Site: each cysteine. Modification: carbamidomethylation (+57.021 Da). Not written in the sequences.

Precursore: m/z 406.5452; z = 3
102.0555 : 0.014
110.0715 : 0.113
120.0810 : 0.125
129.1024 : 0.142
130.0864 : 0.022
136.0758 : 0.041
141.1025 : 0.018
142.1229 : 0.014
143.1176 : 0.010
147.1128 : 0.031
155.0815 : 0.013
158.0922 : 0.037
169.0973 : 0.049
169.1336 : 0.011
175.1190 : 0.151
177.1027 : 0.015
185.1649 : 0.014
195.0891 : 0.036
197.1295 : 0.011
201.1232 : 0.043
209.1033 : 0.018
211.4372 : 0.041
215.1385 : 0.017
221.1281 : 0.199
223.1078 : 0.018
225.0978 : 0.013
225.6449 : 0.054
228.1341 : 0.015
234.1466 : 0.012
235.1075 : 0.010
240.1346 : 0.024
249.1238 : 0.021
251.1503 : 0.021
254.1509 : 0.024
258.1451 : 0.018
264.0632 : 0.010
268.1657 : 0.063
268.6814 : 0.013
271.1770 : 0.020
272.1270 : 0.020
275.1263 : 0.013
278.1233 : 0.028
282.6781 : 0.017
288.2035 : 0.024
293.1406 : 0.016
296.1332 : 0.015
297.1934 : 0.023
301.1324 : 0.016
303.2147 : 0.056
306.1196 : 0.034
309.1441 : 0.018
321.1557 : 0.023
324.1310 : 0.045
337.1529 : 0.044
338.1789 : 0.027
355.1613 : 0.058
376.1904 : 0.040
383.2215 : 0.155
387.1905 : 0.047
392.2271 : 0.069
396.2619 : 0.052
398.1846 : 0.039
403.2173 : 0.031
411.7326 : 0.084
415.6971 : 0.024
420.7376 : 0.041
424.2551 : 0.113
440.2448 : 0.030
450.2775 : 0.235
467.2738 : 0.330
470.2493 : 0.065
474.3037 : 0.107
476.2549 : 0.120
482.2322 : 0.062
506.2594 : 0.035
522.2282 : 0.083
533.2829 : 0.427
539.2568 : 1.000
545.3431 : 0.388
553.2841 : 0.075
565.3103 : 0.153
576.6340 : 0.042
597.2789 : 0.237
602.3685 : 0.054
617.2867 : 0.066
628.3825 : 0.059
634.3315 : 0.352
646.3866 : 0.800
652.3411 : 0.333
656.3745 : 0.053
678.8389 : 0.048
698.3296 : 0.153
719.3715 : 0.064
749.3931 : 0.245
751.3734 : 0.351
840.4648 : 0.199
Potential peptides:
1) TFEGHTASVLR [0.99]
Modifications: none; Theoretical neutral mass: 1216.6200 Da; Matched intensity: 33%; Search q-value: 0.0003; Source protein: Guanine nucleotide-binding protein subunit beta-like protein (PPAR00522_LOCUS10094, A0A7S0YD85); Neutral mass: 1216.614 Da; Stretches of unproven order: T1-F2, S8-V9
Ion assignments: imm. E = 102.0555 | imm. H = 110.0715 | imm. F = 120.0810 | y1-NH3 = 158.0922 | y1 = 175.1190 | a2 = 221.1281 | ASV-H2O internal = 240.1346 | b2 = 249.1238 | ASV internal = 258.1451 | y2-NH3 = 271.1770 | GHT-H2O internal = 278.1233 | y2 = 288.2035 | GHT internal = 296.1332 | EGH-H2O internal = 306.1196 | EGH internal = 324.1310 | b6 2+ = 337.1529 | y7-H2O 2+ = 383.2215 | y7 2+ = 392.2271 | y8-H2O 2+ = 411.7326 | y8 2+ = 420.7376 | y4 = 474.3037 | y9-H2O 2+ = 476.2549 | y5 = 545.3431 | y6-H2O = 628.3825 | y6 = 646.3866 | y8 = 840.4648

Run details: Biological source: Polytomella sp. SAG 198.80. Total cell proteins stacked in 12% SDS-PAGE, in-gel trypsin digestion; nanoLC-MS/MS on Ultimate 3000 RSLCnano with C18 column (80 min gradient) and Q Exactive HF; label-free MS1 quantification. Sample conditions: strain: SAG 198.80; material: cells; medium: HBP medium with butyrate (1 gC/L); time: exponential growth phase. Digestion enzyme: trypsin. Spectra were acquired on Q Exactive HF.